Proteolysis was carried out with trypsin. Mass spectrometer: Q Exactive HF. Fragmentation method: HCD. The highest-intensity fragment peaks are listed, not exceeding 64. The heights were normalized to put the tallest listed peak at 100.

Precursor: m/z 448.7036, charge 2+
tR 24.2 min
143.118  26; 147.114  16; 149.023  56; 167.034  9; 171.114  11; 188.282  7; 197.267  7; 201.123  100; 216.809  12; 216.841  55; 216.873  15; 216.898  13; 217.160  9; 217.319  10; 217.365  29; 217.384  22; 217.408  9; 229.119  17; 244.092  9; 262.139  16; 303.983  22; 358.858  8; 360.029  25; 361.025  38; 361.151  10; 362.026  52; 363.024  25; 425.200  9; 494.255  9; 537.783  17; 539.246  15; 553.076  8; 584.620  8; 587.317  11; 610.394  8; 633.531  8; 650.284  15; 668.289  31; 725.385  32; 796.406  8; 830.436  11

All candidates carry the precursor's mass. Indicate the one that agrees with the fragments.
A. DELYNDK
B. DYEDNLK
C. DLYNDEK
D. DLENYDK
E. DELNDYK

Answer: D
b and y ions matched to peaks: 3 for A, 1 for B, 3 for C, 6 for D and 3 for E.

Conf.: 0.99
Assignments: 147.114: y1; 201.123: a2; 229.119: b2; 262.139: y2; 425.200: y3; 539.246: y4; 650.284: y5-18; 668.289: y5